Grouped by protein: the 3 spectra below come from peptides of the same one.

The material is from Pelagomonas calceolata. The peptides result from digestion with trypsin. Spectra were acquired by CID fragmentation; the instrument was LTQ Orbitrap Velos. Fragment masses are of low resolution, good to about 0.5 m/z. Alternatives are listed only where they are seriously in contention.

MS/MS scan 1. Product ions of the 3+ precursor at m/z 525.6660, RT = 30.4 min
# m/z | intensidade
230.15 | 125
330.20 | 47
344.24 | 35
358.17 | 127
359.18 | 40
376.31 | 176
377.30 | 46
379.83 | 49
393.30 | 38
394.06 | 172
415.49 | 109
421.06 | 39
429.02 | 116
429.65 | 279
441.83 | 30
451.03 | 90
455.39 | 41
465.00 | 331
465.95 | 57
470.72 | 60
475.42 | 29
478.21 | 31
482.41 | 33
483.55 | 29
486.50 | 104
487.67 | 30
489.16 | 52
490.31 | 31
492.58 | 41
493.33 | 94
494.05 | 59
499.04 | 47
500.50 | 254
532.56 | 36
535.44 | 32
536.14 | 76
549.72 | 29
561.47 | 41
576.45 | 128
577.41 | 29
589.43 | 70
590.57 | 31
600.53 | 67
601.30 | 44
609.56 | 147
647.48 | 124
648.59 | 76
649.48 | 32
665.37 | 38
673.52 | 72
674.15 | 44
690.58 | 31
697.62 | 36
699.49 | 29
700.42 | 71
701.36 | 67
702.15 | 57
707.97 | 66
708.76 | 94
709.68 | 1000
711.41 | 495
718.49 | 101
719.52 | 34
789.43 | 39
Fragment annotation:
376.31,y1 +K[+229.1629]
576.45,y3 +AE
647.48,y4 +A
718.49,y5 +A
789.43,y6 +A
609.56,y8^2 +K[+229.1629]A
394.06,b3^2 +[+229.1629]-QK[+229.1629]A
429.65,b4^2 +A
465.00,b5^2 +A
500.50,b6^2 +A
377.30,y1 13C
577.41,y3 13C
719.52,y5 13C
Proposed peptide: [+229.1629]-QK[+229.1629]AAAAAEK[+229.1629]
Certainty: 99%
Not ruled out: n/a

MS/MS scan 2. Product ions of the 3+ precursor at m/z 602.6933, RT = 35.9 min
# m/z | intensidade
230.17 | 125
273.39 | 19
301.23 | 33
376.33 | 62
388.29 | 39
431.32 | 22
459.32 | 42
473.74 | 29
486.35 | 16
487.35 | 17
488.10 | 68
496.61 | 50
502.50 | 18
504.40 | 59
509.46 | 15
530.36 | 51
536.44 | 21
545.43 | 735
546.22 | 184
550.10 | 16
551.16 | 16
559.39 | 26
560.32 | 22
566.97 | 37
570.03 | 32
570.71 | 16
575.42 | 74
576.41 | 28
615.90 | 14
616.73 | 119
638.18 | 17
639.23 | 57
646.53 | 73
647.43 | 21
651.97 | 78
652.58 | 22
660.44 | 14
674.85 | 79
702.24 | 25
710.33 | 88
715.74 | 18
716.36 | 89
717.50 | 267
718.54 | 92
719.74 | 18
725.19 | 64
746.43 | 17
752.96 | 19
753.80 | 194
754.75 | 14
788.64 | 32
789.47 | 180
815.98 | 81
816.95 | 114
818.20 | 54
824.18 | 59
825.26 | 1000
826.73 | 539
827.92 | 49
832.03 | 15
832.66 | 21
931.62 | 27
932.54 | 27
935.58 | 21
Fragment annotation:
376.33,y1 +K[+229.1629]
504.40,y2 +Q
575.42,y3 +A
646.53,y4 +A
717.50,y5 +A
832.66,y6 +D
710.33,y10^2
753.80,y11^2 +S
301.23,b1 +[+229.1629]-A
388.29,b2 +S
459.32,b3 +A
230.17,b3^2
530.36,b4 +A
488.10,b6^2 +SK[+229.1629]
545.43,b7^2 +D
616.73,b9^2 +AA
651.97,b10^2 +A
716.36,b11^2 +Q
431.32,a3
576.41,y3 13C
647.43,y4 13C
718.54,y5 13C
Proposed peptide: [+229.1629]-ASAASK[+229.1629]DAAAQK[+229.1629]
Certainty: 99%
Not ruled out: n/a

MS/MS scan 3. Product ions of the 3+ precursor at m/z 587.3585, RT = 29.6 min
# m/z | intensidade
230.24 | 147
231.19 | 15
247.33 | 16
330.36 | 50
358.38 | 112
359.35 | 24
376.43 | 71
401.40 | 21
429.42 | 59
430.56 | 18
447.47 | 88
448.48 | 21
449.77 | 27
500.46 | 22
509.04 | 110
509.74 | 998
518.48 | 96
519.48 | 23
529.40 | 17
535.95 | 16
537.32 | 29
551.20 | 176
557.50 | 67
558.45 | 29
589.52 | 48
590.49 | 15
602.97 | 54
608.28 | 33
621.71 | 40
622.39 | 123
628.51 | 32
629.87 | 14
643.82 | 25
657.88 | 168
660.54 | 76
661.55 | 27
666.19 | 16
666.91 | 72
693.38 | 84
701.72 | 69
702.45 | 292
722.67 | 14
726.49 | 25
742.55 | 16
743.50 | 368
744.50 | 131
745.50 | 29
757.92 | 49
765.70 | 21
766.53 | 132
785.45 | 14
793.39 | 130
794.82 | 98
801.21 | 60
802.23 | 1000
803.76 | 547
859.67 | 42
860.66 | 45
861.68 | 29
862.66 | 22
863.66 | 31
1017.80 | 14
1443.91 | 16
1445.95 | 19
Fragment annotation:
376.43,y1 +K[+229.1629]
447.47,y2 +A
518.48,y3 +A
589.52,y4 +A
660.54,y5 +A
1017.80,y6 +K[+229.1629]
509.74,y6^2
358.38,b1 +[+229.1629]-Q
557.50,b3 +AQ
628.51,b4 +A
743.50,b5 +D
551.20,b6^2 +K[+229.1629]
726.49,b5-NH3
330.36,a1
401.40,a2
657.88,b9^2 or y9-H2O^2
693.38,b10^2 or y10-H2O^2
448.48,y2 13C
519.48,y3 13C
558.45,b3 13C
590.49,y4 13C
661.55,y5 13C
744.50,b5 13C
Proposed peptide: [+229.1629]-QAQADK[+229.1629]AAAAK[+229.1629]
Certainty: 99%
Not ruled out: n/a

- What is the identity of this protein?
  Uncharacterized protein (PCAL00307_LOCUS15686, A0A7S4EAJ0).

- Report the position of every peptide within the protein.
  ASAASKDAAAQK (369-380), QKAAAAAEK (423-431), QAQADKAAAAK (437-447).

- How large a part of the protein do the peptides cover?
  They account for 32 of the protein's 616 residues (5%).